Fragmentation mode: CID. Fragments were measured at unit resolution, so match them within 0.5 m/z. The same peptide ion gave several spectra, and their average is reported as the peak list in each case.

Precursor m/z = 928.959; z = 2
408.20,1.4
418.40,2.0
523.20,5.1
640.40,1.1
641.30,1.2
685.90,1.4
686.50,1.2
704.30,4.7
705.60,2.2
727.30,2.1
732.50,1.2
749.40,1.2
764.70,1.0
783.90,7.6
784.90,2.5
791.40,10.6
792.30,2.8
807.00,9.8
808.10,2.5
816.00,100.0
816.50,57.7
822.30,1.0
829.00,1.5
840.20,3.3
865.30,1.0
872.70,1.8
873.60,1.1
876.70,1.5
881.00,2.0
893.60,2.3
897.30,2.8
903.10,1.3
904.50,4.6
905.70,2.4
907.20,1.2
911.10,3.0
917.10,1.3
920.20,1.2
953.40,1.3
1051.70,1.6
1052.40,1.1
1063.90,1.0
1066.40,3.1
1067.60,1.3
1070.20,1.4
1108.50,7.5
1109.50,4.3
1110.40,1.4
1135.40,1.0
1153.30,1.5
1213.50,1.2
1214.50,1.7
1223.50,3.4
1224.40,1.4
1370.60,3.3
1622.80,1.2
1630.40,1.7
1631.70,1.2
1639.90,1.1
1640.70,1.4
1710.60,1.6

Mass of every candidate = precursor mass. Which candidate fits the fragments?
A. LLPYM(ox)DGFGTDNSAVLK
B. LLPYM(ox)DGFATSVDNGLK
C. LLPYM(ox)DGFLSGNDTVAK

Answer: C (LLPYM(ox)DGFLSGNDTVAK).

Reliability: 99%
Peak assignments:
704.30  y_7
791.40  y_8 +S
904.50  y_9 +L
1108.50  y_11 +GF
1223.50  y_12 +D
1370.60  y_13 +M(ox)
816.00  y_15^2+ +PY
1066.40  b_9
807.00  y_15-18^2+
792.30  y_8 iso1
1067.60  b_9 iso1
1109.50  y_11 iso1
1224.40  y_12 iso1